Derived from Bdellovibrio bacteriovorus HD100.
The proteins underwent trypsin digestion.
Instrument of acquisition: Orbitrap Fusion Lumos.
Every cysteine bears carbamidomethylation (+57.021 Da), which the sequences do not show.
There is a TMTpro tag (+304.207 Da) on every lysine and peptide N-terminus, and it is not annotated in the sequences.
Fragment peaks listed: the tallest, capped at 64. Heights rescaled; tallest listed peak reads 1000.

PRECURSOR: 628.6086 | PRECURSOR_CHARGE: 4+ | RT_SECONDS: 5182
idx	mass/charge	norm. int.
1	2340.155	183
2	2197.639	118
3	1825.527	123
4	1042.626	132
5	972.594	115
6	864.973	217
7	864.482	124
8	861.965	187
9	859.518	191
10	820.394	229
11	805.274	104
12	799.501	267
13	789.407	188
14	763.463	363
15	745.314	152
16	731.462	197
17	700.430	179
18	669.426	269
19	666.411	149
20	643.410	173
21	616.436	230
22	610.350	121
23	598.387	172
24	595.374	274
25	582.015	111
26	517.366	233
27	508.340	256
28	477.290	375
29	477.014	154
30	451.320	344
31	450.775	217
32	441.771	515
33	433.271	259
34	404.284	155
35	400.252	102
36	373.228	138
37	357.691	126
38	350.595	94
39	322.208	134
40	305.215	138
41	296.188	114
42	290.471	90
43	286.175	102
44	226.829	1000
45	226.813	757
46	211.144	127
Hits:
#1 VIVDQINMVDGFLPASGK [0.99]
Mods: only the fixed ones; Error: -0.4 ppm; Backbone bonds with an ion: 10 of 17; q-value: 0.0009; Precursor neutral mass: 2510.405 Da; Order taken from the database: I6-L13
Matched peaks: {"y(1)": 451.320, "y(2)": 508.340, "y(3)": 595.374, "y(4)": 666.411, "y(5)": 763.463, "b(1)": 404.284, "b(2)": 517.366, "b(3)": 616.436, "b(4)": 731.462, "b(5)": 859.518, "y(5)-H2O^2+": 373.228, "whole tag": 305.215}